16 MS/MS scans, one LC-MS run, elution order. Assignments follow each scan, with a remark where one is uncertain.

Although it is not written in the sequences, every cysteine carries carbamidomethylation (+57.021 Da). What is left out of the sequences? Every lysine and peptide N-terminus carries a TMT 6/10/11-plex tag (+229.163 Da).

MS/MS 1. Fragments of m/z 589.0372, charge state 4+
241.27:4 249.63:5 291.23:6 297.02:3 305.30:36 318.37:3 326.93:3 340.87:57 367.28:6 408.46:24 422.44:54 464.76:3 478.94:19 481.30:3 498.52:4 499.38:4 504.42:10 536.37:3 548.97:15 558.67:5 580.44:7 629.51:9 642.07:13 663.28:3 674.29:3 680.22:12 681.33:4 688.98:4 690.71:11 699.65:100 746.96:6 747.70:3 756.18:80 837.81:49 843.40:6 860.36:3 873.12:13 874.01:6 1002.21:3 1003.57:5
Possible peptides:
* HNQAYLN(+0.98)GEVHWQAGENR [95%]
Elemental formula: C99[13C]4H150N31[15N]O32 | Error: -0.1 ppm | Explained intensity: 83%
Marked peaks: y(6) 674.29, y(7) +W 860.36, y(9)(2+) +VH 548.97, y(11)(2+) +GE 642.07, y(12)(2+) +N(+0.98) 699.65, y(13)(2+) +L 756.18, y(13)(3+) 504.42, y(14)(2+) +Y 837.81, y(15)(2+) +A 873.12, b(1) +H 367.28, b(2) +N 481.30, b(2)(2+) 241.27, b(3)(2+) +Q 305.30, b(4) +A 680.22, b(4)(2+) 340.87, b(5)(2+) +Y 422.44, b(6)(2+) +L 478.94, b(7)(2+) +N(+0.98) 536.37, b(9)(2+) +GE 629.51, y(12)-18(2+) or y(12)-17(2+) 690.71, b(4) isotope 681.33

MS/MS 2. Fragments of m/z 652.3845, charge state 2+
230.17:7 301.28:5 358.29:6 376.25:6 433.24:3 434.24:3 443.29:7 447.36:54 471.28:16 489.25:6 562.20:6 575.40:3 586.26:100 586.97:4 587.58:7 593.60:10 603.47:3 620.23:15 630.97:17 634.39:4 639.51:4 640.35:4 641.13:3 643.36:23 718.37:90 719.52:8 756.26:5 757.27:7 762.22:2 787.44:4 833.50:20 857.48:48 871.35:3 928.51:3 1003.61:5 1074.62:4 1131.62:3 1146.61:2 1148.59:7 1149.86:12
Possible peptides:
* AGIN(+0.98)GVDAK [99%]
Elemental formula: C51[13C]8H100N12[15N]2O18 | Error: -0.4 ppm | Explained intensity: 68%
Marked peaks: y(1) +K 376.25, y(2) +A 447.36, y(3) +D 562.20, y(5) +GV 718.37, y(6) +N(+0.98) 833.50, y(8) +GI 1003.61, b(1) +A 301.28, b(3) +GI 471.28, b(4) +N(+0.98) 586.26, b(7) +GVD 857.48, a(3) 443.29, y(5) isotope 719.52

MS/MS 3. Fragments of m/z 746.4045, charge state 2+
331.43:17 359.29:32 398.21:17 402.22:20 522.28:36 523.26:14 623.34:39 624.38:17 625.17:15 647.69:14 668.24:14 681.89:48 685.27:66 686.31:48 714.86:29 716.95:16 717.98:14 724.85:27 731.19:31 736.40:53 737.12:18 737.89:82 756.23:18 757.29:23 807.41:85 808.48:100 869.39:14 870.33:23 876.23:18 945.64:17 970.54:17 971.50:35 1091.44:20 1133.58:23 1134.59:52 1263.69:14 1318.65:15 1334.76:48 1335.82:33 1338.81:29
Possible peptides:
* EYTLAPGQ(+0.98)NLR [95%]
Elemental formula: C63[13C]4H107N16[15N]O21 | Error: +0.8 ppm | Explained intensity: 34%
Marked peaks: y(3) +NLR 402.22, y(6) +PGQ(+0.98) 685.27, y(8) +LA 869.39, y(9) +T 970.54, y(10) +Y 1133.58, b(1) +E 359.29, b(2) +Y 522.28, b(3) +T 623.34, b(4) +L 736.40, b(5) +A 807.41, y(6)-17 668.24, b(2) isotope 523.26, b(3) isotope 624.38

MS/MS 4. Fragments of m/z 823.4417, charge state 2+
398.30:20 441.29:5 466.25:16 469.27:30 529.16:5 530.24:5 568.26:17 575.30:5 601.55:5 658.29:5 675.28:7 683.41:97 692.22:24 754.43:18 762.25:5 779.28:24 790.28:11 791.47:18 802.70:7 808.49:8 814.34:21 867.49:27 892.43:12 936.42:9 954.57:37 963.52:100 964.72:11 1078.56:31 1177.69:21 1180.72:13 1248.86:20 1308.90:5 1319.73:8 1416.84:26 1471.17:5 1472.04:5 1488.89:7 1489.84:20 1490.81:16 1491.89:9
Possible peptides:
* PAAVDALSPEQYR [99%]
Elemental formula: C70[13C]4H117N18[15N]O23 | Error: +0.9 ppm | Explained intensity: 73%
Marked peaks: y(3) +QYR 466.25, y(5) +PE 692.22, y(6) +S 779.28, y(7) +L 892.43, y(8) +A 963.52, y(9) +D 1078.56, y(10) +V 1177.69, y(12) +AA 1319.73, b(2) +PA 398.30, b(3) +A 469.27, b(4) +V 568.26, b(5) +D 683.41, b(6) +A 754.43, b(7) +L 867.49, b(8) +S 954.57, b(10) +PE 1180.72, b(11) +Q 1308.90, y(5)-17 675.28, y(6)-17 762.25, a(3) 441.29, parent-18(2+) 814.34

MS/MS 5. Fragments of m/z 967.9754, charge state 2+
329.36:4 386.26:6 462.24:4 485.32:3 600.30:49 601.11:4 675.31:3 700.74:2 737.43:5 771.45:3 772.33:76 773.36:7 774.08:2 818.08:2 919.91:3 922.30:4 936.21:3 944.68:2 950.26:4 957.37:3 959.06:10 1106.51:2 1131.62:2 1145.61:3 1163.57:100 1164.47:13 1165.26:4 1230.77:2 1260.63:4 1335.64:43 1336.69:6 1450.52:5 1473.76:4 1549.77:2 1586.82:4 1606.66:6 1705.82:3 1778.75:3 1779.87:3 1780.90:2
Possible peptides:
* VGVDGN(+0.98)GGACLNELSSR [98%]
Elemental formula: C75[13C]4H132N23[15N]O30S | Error: -0.2 ppm | Explained intensity: 87%
Marked peaks: y(4) 462.24, y(10) 1106.51, y(11) +G 1163.57, y(13) +GN(+0.98) 1335.64, y(14) +D 1450.52, y(15) +V 1549.77, y(16) +G 1606.66, b(1) +V 329.36, b(2) +G 386.26, b(3) +V 485.32, b(4) +D 600.30, b(6) +GN(+0.98) 772.33, b(9) +GGA 957.37, b(11) +CL 1230.77, b(13) +NE 1473.76, b(14) +L 1586.82, y(11)-18 1145.61, y(12)-18 1260.63, parent-18(2+) 959.06, b(4) isotope 601.11, b(6) isotope 773.36, y(11) isotope 1164.47, y(13) isotope 1336.69

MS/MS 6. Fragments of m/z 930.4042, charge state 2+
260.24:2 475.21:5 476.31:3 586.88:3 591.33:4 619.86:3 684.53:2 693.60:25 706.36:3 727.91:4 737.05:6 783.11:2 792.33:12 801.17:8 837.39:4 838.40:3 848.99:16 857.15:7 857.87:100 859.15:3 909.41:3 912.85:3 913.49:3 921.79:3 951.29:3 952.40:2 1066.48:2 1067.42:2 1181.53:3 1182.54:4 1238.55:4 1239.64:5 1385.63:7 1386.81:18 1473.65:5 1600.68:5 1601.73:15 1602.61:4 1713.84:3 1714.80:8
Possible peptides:
* MTEDMNDDGFSQIQ [90%]
Elemental formula: C73[13C]4H119N18[15N]O30S2 | Error: +1.2 ppm | Explained intensity: 14%
Marked peaks: y(2) +IQ 260.24, y(4) +SQ 475.21, y(8) 909.41, b(3) +MTE 591.33, b(4) +D 706.36, b(5) +M 837.39, b(7) +ND 1066.48, b(8) +D 1181.53, b(9) +G 1238.55, b(10) +F 1385.63, b(12) +SQ 1600.68, b(13) +I 1713.84

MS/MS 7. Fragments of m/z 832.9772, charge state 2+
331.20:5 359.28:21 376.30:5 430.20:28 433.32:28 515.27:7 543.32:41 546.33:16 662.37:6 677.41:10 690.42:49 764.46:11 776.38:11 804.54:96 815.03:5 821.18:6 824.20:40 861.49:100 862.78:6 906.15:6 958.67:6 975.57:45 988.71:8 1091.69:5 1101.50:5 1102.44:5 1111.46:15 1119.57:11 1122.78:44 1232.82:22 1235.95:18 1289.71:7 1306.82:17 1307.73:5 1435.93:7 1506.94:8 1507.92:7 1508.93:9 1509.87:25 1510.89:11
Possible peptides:
* EALFNPSMIGK [99%]
Elemental formula: C70[13C]8H127N15[15N]2O20S | Error: +1.5 ppm | Explained intensity: 83%
Marked peaks: y(1) +K 376.30, y(2) +G 433.32, y(3) +I 546.33, y(4) +M 677.41, y(5) +S 764.46, y(6) +P 861.49, y(7) +N 975.57, y(8) +F 1122.78, y(10) +AL 1306.82, b(1) +E 359.28, b(2) +A 430.20, b(3) +L 543.32, b(4) +F 690.42, b(5) +N 804.54, b(7) +PS 988.71, b(8) +M 1119.57, b(9) +I 1232.82, y(7)-17 958.67, b(8)-18 1101.50, b(8)-17 1102.44, a(1) 331.20, a(3) 515.27, a(4) 662.37, a(5) 776.38, a(8) 1091.69, parent-18(2+) 824.20, y(10) isotope 1307.73

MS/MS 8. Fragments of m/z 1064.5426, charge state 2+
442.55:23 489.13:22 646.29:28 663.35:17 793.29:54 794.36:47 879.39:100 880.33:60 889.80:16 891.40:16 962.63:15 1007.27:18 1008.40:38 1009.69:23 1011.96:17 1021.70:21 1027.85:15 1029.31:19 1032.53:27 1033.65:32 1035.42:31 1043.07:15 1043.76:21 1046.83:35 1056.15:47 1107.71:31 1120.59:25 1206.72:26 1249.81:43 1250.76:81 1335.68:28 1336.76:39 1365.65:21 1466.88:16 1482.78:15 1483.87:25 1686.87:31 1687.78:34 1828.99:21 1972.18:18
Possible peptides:
* ASTSSTDEVVEFGFPLGR [99%]
Elemental formula: C91[13C]4H147N22[15N]O32 | Error: +0.9 ppm | Explained intensity: 49%
Marked peaks: y(4) 442.55, y(6) +GF 646.29, y(7) +F 793.29, y(9) +VE 1021.70, y(10) +V 1120.59, y(11) +E 1249.81, b(3) +AST 489.13, b(5) +SS 663.35, b(7) +TD 879.39, b(8) +E 1008.40, b(9) +V 1107.71, b(10) +V 1206.72, b(11) +E 1335.68, b(12) +F 1482.78, b(14) +GF 1686.87, b(7) isotope 880.33, b(14) isotope 1687.78

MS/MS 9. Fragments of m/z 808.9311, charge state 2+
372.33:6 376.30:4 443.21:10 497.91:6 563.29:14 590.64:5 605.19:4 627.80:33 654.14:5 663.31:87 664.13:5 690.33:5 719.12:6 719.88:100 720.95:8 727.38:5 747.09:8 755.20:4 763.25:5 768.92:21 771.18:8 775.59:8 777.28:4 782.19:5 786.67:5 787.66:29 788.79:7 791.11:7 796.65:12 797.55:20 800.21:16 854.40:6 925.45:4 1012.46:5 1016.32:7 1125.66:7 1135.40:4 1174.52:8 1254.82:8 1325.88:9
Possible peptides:
* AAAPGSAVSALEAIC [90%]
Elemental formula: C66[13C]4H118N17[15N]O23S | Error: +2.1 ppm | Explained intensity: 17%
Marked peaks: y(5) 605.19, y(7) +SA 763.25, y(12) 1174.52, b(2) +AA 372.33, b(3) +A 443.21, b(8) 854.40, b(10) +SA 1012.46, b(11) +L 1125.66, b(12) +E 1254.82, b(13) +A 1325.88, a(7) 727.38, parent-18(2+) 800.21

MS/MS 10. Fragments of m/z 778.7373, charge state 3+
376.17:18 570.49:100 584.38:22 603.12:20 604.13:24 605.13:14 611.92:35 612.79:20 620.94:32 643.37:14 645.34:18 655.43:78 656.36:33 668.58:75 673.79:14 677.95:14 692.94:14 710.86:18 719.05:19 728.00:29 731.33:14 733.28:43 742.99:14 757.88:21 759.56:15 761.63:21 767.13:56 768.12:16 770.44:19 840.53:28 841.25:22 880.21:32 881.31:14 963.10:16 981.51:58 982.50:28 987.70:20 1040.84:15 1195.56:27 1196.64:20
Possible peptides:
* AGLIAPCNITITFENEEGR [90%]
Elemental formula: C98[13C]4H165N26[15N]O33S | Error: +0.5 ppm | Explained intensity: 65%
Marked peaks: y(5) 604.13, y(6) +E 733.28, y(7) +F 880.21, y(8) +T 981.51, y(10) +TI 1195.56, y(14)(2+) 840.53, b(4) 584.38, b(5) +A 655.43, b(9)(2+) 570.49, b(10)(2+) +T 620.94, b(12)(2+) +IT 728.00, b(16)(2+) 987.70, b(10)-18(2+) 611.92, b(11)-18(2+) 668.58, b(12)-18(2+) 719.05, b(5) isotope 656.36, y(7) isotope 881.31, y(8) isotope 982.50, y(10) isotope 1196.64

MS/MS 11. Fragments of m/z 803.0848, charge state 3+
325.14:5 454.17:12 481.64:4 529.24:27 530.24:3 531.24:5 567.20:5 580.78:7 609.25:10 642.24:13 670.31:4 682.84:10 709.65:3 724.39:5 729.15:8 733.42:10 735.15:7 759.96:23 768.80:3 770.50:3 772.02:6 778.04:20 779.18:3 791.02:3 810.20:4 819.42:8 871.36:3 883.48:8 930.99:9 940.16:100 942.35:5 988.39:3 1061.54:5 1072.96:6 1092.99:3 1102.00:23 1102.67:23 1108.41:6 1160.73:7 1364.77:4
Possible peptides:
* QSPQYEVVGFTATQIPNIEG [90%]
Elemental formula: C105[13C]4H168N25[15N]O35 | Error: +2.3 ppm | Explained intensity: 69%
Marked peaks: y(5) 529.24, y(6) +I 642.24, y(7) +Q 770.50, y(8) +T 871.36, y(9) +A 942.35, b(4) 670.31, b(7) +YEV 1061.54, b(8) +V 1160.73, b(9)(2+) +G 609.25, b(10) +F 1364.77, b(10)(2+) 682.84, b(11)(2+) +T 733.42, b(12)(2+) +A 768.80, b(13)(2+) +T 819.42, b(14)(2+) +Q 883.48, b(15)(2+) +I 940.16, b(16)(2+) +P 988.39, b(18)(2+) +NI 1102.00, b(11)-18(2+) 724.39, b(12)-18(2+) 759.96, b(15)-18(2+) 930.99, b(18)-18(2+) 1092.99, y(5) isotope 530.24

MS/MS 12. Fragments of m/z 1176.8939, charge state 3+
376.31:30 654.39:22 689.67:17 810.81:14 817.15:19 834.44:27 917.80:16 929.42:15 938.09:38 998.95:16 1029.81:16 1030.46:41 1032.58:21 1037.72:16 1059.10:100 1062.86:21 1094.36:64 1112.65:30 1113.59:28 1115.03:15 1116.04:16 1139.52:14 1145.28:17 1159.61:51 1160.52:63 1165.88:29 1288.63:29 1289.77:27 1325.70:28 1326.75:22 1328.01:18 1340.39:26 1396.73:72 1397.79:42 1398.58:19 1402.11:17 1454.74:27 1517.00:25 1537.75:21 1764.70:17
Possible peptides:
* SAAVMGFDM(+15.99)SVAGPSGPGFEVEPEVLEECQR as its M+1 isotope [45%]
* SAAVM(+15.99)GFDMSVAGPSGPGFEVEPEVLEECQR as its M+1 isotope [25%]
* SAAVMGFDMSVAGPSGP(+15.99)GFEVEPEVLEECQR as its M+1 isotope [5%]
These differ only in where the modification sits.
Marked peaks (top candidate): y(6) 834.44, y(9) +PEV 1159.61, y(10) +E 1288.63, y(16)(2+) 938.09, y(18)(2+) +PS 1030.46, y(20)(2+) +AG 1094.36, y(10) isotope 1289.77

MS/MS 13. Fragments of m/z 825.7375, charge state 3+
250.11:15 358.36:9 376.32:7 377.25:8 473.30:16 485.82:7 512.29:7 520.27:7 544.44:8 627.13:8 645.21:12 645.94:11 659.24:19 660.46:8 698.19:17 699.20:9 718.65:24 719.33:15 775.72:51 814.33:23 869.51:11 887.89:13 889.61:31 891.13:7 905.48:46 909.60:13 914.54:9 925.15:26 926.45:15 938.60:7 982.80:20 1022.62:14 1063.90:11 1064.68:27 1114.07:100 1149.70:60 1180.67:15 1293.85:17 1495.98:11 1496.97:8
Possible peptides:
* FGPQPITSSYEIVEADYVAC [90%]
Elemental formula: C109[13C]4H168N23[15N]O36S | Error: +1.1 ppm | Explained intensity: 38%
Marked peaks: y(2) +AC 250.11, y(4) +YV 512.29, y(5) +D 627.13, y(6) +A 698.19, y(8) +VE 926.45, b(1) +F 377.25, b(4) +GPQ 659.24, b(6) +PI 869.51, b(7)(2+) +T 485.82, b(11)(2+) 718.65, b(12)(2+) +I 775.72, b(14)(2+) +VE 889.61, b(15)(2+) +A 925.15, b(16)(2+) +D 982.80, b(17)(2+) +Y 1063.90, y(6) isotope 699.20

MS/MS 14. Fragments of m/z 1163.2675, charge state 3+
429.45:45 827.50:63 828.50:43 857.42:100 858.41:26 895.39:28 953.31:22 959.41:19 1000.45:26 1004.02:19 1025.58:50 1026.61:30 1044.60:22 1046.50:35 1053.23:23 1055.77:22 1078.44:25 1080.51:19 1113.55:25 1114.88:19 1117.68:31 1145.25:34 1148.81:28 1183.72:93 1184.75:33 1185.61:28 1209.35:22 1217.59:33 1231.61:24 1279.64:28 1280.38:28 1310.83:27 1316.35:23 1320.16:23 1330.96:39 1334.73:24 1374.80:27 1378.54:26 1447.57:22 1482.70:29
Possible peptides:
* IGSINLPMQPDSPDTGFIFDSPAPPGETK as its M+1 isotope [90%]
Elemental formula: C151[13C]8H246N34[15N]2O49S | Explained intensity: 55%
Marked peaks: y(6) 857.42, y(6)(2+) 429.45, y(8) +PA 1025.58, y(11) +FDS 1374.80, y(18)(2+) 1046.50, y(23)(2+) 1330.96, b(6) 827.50, b(8) +PM 1055.77, b(9) +Q 1183.72, b(12) +PDS 1482.70, b(17)(2+) 1000.45, b(21)(2+) 1231.61, b(22)(2+) +P 1280.38, b(6) isotope 828.50, y(6) isotope 858.41, y(8) isotope 1026.61, b(9) isotope 1184.75

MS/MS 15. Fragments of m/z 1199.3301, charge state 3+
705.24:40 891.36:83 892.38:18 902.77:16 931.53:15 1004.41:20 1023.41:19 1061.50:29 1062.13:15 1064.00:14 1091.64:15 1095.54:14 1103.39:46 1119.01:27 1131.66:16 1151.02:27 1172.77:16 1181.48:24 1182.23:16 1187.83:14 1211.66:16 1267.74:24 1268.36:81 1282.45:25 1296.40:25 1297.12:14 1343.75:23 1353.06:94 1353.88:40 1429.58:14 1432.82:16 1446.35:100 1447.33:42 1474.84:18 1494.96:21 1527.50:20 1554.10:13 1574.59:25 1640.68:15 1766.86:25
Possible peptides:
* VAHPQGPIN(+0.98)PAAASANLALVLEGLGLWPYQAAR [40%]
* VAHPQGPINPAAASAN(+0.98)LALVLEGLGLWPYQAAR [30%]
* VAHPQ(+0.98)GPINPAAASANLALVLEGLGLWPYQAAR [10%]
Marked peaks (top candidate): y(6) 705.24, y(7) +W 891.36, y(8) +L 1004.41, y(9) +G 1061.50, b(20)(2+) 1062.13, b(21)(2+) +L 1119.01, b(23)(2+) +EG 1211.66, b(24)(2+) +L 1268.36, b(25)(2+) +G 1297.12, b(26)(2+) +L 1353.06, b(27)(2+) +W 1446.35, b(28)(2+) +P 1494.96, b(30)(2+) +YQ 1640.68, y(7) isotope 892.38

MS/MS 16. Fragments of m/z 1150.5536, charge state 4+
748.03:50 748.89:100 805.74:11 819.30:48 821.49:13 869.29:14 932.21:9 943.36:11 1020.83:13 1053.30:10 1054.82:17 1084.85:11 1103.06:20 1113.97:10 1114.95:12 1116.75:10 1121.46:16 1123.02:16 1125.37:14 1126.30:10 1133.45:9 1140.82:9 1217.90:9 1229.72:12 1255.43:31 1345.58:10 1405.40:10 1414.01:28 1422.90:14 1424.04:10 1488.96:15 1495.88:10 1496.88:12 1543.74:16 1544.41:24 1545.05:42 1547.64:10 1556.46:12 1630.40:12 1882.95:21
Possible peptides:
* WIASCDDGFSEWDGAMNAIGNM(+15.99)SVELPPGALQLPGCEK as its M+2 isotope [30%]
* WIASCDDGFSEWDGAM(+15.99)NAIGNMSVELPPGALQLPGCEK as its M+2 isotope [25%]
These differ only in where the modification sits.
Marked peaks (top candidate): y(5) 819.30, y(12) 1495.88, y(12)(2+) 748.89, y(19)(2+) 1121.46, b(21)-18(2+) 1255.43

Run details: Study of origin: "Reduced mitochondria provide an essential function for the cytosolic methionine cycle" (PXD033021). The biological source of the sample is Paratrimastix pyriformis. Experimental condition: material: cells; tmt channels: differential centrifugation subcellular fractions (LOPIT). The protease here was trypsin. Fragmentation was carried out by CID, with Orbitrap Fusion as the instrument. The fragment scans are low resolution (about ±0.5 m/z).